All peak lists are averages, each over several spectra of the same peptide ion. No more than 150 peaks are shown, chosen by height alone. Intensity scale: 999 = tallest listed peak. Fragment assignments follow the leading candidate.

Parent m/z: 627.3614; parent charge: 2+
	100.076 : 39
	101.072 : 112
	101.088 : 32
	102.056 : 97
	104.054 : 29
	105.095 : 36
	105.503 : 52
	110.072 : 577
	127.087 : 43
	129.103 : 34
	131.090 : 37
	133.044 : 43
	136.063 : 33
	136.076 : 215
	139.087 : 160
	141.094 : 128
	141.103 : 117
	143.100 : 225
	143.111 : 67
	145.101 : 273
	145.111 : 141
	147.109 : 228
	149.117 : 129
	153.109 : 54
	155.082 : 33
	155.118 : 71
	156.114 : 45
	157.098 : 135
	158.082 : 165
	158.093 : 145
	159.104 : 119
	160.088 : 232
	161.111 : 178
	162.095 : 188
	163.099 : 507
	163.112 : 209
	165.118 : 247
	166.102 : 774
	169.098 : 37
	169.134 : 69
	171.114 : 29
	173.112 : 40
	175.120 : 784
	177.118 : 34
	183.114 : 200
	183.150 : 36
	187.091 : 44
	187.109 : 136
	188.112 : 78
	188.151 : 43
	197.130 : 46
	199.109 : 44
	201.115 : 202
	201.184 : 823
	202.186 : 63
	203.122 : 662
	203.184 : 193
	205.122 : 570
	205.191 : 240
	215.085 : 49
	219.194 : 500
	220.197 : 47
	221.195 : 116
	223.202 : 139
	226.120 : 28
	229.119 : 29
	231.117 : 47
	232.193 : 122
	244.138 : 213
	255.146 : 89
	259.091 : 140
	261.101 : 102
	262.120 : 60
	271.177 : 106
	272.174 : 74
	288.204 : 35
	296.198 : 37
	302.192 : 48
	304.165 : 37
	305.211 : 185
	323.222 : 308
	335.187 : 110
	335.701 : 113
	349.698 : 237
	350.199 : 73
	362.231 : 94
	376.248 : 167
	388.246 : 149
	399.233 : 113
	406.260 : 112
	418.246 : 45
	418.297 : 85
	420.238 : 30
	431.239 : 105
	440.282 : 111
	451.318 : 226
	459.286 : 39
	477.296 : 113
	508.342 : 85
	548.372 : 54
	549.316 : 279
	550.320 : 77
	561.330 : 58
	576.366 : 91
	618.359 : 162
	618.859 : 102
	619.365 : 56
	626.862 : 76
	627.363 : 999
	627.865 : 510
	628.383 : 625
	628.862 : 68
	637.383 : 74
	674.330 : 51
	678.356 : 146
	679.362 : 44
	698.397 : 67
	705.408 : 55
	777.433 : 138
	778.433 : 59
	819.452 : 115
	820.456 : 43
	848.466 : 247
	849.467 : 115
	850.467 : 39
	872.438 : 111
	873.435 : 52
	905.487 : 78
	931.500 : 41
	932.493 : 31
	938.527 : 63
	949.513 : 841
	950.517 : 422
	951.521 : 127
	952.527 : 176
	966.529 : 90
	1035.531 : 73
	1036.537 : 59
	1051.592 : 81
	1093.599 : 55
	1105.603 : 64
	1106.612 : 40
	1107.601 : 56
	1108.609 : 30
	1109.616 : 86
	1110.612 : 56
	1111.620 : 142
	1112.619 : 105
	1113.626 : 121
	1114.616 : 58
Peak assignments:
mz,ion
175.120,y1 +R
288.204,y2 +L
549.316,y5 +GGF
678.356,y6 +E
777.433,y7 +V
848.466,y8 +A
406.260,b1 +(+304.21)-T
477.296,b2 +A
576.366,b3 +V
705.408,b4 +E
819.452,b6 +GG
966.529,b7 +F
158.093,y1-NH3
271.177,y2-NH3
418.246,y3-NH3
459.286,b2-H2O
548.372,a3
938.527,a7
618.359,prec-H2O²⁺
627.363,prec²⁺
102.056,Imm-E
305.211,intact tag
550.320,y5 M+1
618.859,prec-H2O²⁺ M+1
619.365,prec-H2O²⁺ M+2
627.865,prec²⁺ M+1
679.362,y6 M+1
778.433,y7 M+1
820.456,b6 M+1
849.467,y8 M+1
850.467,y8 M+2
Top candidate: (+304.21)-TAVEGGFLR - 99%
Modifications: an iTRAQ 8-plex tag on the N-terminus
Theoretical neutral mass: 1252.7082 Da
Intensity explained: 23%
Bonds covered: 7 of 8
Species: Escherichia coli

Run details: The sample comes from Escherichia coli. The method of fragmentation was HCD.